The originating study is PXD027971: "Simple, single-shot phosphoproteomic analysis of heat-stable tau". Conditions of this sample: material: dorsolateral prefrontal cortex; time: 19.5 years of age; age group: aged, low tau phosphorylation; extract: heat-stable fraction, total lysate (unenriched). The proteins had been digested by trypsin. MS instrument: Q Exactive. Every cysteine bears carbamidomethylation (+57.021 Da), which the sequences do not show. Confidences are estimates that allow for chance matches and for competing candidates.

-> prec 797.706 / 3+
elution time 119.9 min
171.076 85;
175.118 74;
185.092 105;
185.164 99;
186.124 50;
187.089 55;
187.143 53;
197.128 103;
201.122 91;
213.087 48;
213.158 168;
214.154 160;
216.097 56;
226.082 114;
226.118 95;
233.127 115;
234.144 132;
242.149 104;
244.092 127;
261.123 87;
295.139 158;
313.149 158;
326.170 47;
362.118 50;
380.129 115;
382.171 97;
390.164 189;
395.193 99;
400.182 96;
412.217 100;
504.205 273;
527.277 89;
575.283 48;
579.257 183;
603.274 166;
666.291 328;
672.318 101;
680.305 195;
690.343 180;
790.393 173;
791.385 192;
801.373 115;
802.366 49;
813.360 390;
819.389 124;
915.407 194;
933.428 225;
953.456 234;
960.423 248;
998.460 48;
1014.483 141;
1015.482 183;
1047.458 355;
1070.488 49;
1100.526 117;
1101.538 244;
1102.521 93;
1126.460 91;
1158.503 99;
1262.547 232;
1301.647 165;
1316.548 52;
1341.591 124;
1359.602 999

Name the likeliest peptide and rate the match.
* QITSPYENVPSQSFFSSEESK	0.99

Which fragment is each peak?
{"int SP": 185.092, "int VP": 197.128, "a2": 214.154, "int SQ": 216.097, "int EN-H2O": 226.082, "int PY-CO": 233.127, "y2": 234.144, "b2": 242.149, "int EN": 244.092, "int PY": 261.123, "int PSQ-H2O": 295.139, "int PSQ": 313.149, "b3-NH3": 326.170, "int PYE": 390.164, "int PSQS": 400.182, "b4-H2O": 412.217, "int PYEN": 504.205, "b5": 527.277, "y5": 579.257, "int PYENV": 603.274, "y6": 666.291, "y12++": 680.305, "b6": 690.343, "a7": 791.385, "b7-H2O": 801.373, "b7-NH3": 802.366, "y7": 813.360, "b7": 819.389, "b8": 933.428, "y8": 960.423, "b9-H2O": 1014.483, "y9": 1047.458, "y11": 1262.547, "y12-H2O": 1341.591, "y12": 1359.602}

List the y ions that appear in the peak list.
y2, y5, y6, y7, y8, y9, y11 and y12.

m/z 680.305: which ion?
The signal at m/z 680.305 corresponds to y12++, namely the last 12 residues (PSQSFFSSEESK), charge 2+.

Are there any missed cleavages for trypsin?
There are none.